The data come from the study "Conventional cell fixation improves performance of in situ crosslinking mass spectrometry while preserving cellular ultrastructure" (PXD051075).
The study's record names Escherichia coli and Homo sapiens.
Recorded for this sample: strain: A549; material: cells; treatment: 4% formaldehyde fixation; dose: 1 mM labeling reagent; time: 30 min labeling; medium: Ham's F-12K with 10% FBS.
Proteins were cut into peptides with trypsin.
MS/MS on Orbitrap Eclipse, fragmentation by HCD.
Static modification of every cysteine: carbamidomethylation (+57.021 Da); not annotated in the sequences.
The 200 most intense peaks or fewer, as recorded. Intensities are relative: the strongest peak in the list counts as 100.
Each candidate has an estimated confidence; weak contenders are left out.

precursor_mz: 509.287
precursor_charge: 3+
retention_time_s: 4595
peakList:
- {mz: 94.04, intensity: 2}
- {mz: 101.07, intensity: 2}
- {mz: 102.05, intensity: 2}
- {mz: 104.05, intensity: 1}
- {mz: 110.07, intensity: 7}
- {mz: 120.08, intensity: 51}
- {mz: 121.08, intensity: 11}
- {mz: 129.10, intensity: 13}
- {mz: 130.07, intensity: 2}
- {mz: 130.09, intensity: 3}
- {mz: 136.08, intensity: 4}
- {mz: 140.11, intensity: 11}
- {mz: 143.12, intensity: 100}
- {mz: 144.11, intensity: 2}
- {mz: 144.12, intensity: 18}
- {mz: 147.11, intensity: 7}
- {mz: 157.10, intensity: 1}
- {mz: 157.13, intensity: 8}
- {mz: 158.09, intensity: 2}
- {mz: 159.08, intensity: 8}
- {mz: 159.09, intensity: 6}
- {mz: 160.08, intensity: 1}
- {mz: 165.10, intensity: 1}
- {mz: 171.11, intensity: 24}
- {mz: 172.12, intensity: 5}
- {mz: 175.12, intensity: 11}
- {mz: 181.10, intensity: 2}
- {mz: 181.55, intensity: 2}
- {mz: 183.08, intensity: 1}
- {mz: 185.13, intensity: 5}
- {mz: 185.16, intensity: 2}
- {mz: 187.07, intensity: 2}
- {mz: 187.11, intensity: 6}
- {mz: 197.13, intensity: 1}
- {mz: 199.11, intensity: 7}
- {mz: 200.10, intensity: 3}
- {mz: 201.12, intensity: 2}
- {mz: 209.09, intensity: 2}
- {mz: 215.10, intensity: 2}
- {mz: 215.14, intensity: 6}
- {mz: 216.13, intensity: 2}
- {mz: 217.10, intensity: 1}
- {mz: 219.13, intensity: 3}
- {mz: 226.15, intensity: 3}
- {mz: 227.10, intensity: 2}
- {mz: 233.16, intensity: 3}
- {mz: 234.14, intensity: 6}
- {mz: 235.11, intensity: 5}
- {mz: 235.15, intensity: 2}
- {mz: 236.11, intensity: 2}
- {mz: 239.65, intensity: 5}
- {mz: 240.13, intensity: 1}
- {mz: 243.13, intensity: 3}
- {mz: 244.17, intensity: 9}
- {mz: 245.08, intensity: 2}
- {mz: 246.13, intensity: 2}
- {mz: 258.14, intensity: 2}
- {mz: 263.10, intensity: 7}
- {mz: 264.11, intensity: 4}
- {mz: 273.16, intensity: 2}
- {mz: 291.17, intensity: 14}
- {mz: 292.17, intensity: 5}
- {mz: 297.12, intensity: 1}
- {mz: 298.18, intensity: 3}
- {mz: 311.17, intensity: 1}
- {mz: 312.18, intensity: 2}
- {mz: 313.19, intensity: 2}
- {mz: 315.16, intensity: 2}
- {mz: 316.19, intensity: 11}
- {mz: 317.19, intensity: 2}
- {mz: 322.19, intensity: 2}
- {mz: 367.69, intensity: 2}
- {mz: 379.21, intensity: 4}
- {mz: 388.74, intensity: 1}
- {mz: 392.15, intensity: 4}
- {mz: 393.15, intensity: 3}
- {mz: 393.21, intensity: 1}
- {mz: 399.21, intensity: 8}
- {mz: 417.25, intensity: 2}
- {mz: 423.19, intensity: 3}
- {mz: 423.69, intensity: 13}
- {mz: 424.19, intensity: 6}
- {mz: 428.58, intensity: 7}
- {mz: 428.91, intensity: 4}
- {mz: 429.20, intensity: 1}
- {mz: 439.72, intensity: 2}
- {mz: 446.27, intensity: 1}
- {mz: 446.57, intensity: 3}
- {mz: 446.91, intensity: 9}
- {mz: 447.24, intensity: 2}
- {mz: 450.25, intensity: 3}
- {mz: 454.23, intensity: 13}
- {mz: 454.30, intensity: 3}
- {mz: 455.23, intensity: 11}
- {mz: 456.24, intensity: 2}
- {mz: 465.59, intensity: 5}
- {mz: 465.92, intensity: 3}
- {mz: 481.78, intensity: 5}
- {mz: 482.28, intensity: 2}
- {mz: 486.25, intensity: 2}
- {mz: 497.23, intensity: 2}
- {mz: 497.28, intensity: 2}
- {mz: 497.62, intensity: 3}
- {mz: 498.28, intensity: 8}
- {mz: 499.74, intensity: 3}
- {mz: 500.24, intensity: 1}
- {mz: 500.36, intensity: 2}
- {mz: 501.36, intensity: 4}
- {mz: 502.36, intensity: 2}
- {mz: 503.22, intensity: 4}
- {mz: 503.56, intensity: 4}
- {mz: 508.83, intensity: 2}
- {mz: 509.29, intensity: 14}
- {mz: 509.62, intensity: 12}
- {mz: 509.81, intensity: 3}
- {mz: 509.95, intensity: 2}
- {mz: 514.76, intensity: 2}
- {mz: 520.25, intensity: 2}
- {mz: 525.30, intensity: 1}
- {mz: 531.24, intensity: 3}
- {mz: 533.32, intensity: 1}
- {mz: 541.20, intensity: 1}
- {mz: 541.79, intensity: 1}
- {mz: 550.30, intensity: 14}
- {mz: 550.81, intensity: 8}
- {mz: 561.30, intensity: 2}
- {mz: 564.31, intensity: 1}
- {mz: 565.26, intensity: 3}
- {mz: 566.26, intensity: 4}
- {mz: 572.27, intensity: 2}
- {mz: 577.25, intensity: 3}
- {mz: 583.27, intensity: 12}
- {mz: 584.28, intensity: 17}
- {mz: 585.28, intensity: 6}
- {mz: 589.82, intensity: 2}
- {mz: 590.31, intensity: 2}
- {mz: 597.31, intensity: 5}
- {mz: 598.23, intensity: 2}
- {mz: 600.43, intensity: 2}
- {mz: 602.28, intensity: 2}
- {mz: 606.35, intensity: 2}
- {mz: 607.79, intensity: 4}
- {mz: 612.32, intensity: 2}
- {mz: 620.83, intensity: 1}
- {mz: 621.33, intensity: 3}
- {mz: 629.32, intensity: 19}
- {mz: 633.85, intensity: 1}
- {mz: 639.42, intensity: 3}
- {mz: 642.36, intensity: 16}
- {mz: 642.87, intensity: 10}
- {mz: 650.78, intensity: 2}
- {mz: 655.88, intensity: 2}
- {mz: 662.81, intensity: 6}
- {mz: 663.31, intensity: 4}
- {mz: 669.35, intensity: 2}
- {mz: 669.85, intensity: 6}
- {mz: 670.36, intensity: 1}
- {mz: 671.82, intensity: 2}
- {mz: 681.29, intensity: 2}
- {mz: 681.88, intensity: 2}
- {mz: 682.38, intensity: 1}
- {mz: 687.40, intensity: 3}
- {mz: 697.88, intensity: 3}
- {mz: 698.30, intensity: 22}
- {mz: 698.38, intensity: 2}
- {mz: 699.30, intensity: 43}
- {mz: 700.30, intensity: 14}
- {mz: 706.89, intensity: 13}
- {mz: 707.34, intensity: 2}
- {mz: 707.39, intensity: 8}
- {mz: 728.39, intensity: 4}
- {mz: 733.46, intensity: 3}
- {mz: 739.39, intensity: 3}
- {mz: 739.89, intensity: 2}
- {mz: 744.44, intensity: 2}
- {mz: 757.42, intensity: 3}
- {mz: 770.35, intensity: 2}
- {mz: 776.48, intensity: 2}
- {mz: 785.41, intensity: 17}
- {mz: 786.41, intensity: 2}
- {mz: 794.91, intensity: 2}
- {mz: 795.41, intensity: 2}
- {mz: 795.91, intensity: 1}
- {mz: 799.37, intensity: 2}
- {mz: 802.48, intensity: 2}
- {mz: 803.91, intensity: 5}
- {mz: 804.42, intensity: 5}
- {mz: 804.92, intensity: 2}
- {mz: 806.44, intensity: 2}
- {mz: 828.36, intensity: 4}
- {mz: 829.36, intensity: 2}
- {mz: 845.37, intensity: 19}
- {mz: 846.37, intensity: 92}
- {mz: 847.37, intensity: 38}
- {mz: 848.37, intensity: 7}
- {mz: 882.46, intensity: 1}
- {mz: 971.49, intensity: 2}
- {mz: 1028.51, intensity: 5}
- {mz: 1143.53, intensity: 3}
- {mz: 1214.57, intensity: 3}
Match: LEK[+56.0262]HELIEFRR [0.75]
Measured neutral mass: 1524.839 Da
Labelled peaks: [(102.05, "imm. E"), (110.07, "imm. H"), (120.08, "imm. F"), (121.08, "imm. F M+1"), (158.09, "y1-NH3"), (175.12, "y1"), (215.14, "a2"), (239.65, "y3++"), (243.13, "b2"), (417.25, "y6++"), (428.58, "y9+++"), (428.91, "y9+++ M+1"), (481.78, "y7++"), (482.28, "y7++ M+1"), (509.29, "precursor+++"), (509.62, "precursor+++ M+1"), (509.95, "precursor+++ M+2"), (541.79, "y8-NH3++"), (550.30, "y8++"), (550.81, "y8++ M+1"), (564.31, "b4"), (590.31, "y4-NH3"), (633.85, "y9-NH3++"), (642.36, "y9++"), (642.87, "y9++ M+1"), (697.88, "y10-H2O++"), (698.38, "y10-H2O++ M+1"), (706.89, "y10++"), (707.39, "y10++ M+1"), (806.44, "b6")]